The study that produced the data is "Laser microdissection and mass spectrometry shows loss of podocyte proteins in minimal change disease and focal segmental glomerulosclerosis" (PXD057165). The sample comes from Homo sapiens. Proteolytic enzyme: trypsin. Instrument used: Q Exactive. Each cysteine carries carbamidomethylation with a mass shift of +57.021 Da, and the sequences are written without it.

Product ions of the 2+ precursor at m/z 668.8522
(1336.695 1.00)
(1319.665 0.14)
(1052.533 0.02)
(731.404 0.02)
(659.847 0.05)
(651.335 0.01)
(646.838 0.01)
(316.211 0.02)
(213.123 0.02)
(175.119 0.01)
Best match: QRYSAPATLSSR
P(correct): 90%
Mods: none
Chemical formula: C56H93N19O19
Theoretical neutral mass: 1335.6895 Da
Error: +0.3 ppm
Share of listed intensity explained: 84%
Cleavages seen: 3 of 11
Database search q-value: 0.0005
Taxon: Homo sapiens
Measured neutral mass: 1335.690 Da
Residues the ladder does not order: Q1-R2, Y3-A5, P6-S11
Matched peaks:
175.12 → y1+
731.40 → y7+
1052.53 → y10+
659.85 → parent-H2O++
1336.70 → parent+